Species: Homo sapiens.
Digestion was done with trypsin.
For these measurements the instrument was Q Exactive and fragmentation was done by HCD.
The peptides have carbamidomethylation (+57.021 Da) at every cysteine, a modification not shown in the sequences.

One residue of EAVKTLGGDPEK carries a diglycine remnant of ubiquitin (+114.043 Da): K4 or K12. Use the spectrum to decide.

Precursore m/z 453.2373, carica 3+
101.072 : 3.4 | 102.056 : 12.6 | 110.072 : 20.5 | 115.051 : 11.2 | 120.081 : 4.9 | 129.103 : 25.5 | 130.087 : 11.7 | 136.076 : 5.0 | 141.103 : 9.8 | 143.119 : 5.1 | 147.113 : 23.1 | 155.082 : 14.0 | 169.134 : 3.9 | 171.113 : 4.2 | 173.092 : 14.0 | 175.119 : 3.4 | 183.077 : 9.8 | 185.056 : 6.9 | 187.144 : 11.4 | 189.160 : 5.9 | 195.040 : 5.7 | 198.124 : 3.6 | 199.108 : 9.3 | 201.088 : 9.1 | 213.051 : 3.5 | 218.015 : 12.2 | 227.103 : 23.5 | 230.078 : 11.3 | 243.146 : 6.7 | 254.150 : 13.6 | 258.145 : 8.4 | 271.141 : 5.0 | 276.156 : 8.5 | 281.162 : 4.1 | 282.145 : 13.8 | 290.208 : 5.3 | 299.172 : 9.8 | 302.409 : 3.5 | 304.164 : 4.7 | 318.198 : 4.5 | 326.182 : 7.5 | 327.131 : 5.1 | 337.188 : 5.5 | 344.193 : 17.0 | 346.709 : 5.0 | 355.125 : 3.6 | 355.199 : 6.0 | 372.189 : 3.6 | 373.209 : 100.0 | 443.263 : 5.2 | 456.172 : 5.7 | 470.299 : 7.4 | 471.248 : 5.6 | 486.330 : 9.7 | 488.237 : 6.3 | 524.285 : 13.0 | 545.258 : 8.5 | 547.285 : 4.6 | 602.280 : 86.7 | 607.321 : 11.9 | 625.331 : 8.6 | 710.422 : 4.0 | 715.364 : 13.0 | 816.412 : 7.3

Result: site K4, EAVK(+114.04)TLGGDPEK. A fit to y1 at 147.113, y3 at 373.209 and y7 at 715.364 is obtained with K4 and not with K12.

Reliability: 0.99
Assigned peaks: 102.056 [a1] | 115.051 [internal-GG] | 129.103 [y1-H2O] | 130.087 [y1-NH3] | 143.119 [internal-AV-CO] | 147.113 [y1] | 171.113 [internal-AV] | 173.092 [a2] | 183.077 [b2-H2O] | 199.108 [internal-PE-CO] | 201.088 [b2] | 227.103 [internal-PE] | 230.078 [internal-GGD] | 258.145 [y2-H2O] | 276.156 [y2] | 282.145 [b3-H2O] | 326.182 [internal-K(+114.04)T-H2O] | 327.131 [internal-GGDP] | 344.193 [internal-K(+114.04)T] | 355.199 [y3-H2O] | 373.209 [y3] | 443.263 [internal-VK(+114.04)T] | 488.237 [y4] | 524.285 [b4-H2O] | 545.258 [y5] | 602.280 [y6] | 625.331 [b5-H2O] | 715.364 [y7] | 816.412 [y8]